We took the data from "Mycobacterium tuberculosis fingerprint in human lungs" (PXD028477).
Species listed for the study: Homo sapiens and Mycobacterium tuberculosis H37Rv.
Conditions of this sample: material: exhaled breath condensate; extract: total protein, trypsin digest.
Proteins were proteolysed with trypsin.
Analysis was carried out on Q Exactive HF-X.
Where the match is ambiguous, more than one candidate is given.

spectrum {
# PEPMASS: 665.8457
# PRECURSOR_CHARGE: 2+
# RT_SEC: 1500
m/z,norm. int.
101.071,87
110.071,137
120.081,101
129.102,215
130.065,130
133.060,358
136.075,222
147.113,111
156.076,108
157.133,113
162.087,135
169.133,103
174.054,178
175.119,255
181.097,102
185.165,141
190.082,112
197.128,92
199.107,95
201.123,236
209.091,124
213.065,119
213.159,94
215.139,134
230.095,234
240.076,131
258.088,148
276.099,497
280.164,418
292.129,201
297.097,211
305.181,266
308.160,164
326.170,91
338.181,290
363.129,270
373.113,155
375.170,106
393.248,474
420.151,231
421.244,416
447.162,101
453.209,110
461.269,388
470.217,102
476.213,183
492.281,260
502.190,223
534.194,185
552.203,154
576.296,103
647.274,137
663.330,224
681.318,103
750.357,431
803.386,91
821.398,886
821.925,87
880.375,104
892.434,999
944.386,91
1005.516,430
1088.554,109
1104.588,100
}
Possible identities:
1. EPVLAASSDGVGTK - firm
PTMs: none
Mass error: -0.6 ppm
Bonds covered: 10 of 13
Protein match: Phosphoribosylformylglycinamidine cyclo-ligase (purM, I6Y4V6)
Location: 67-80
Peak annotations: {"y1": 147.113, "y3": 305.181, "y5": 461.269, "y6": 576.296, "y7": 663.330, "y8": 750.357, "y9": 821.398, "y10": 892.434, "y11": 1005.516, "y12": 1104.588, "b3": 326.170, "y1-H2O": 129.102, "y9-H2O": 803.386, "b2-H2O": 209.091, "b3-H2O": 308.160, "b4-H2O": 421.244, "b5-H2O": 492.281, "a2": 199.107}